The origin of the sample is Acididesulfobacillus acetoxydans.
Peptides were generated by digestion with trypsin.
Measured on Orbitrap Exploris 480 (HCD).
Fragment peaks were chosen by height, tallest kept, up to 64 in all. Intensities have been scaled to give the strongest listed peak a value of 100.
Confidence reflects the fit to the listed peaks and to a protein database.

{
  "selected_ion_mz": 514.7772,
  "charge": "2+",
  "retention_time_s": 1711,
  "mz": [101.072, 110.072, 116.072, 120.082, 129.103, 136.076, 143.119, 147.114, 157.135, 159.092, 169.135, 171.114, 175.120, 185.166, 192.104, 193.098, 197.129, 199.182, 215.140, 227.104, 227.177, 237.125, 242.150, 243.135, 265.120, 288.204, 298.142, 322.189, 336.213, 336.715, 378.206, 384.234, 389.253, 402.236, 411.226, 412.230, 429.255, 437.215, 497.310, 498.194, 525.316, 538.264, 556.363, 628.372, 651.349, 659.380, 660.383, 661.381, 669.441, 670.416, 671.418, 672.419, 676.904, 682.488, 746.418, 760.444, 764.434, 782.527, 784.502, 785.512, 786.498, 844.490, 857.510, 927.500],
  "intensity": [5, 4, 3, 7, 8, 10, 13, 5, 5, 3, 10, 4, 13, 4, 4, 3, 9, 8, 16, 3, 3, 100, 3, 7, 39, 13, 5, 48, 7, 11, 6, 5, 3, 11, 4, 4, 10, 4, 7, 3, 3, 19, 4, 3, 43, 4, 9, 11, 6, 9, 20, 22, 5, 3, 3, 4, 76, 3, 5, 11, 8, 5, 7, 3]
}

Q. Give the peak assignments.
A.
y1: 175.120
y2: 322.189
y3: 437.215
y4: 538.264
y5: 651.349
y6: 764.434
y7: 927.500
b2: 265.120
b3: 378.206
y6-H2O: 746.418
a2: 237.125
int(LT-H2O): 197.129
int(LL-CO): 199.182
int(LT): 215.140
int(LL): 227.177
F immonium: 120.082
Y immonium: 136.076

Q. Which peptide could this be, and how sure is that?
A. TYLLTDFR (0.99)

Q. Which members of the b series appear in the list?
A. b2 and b3.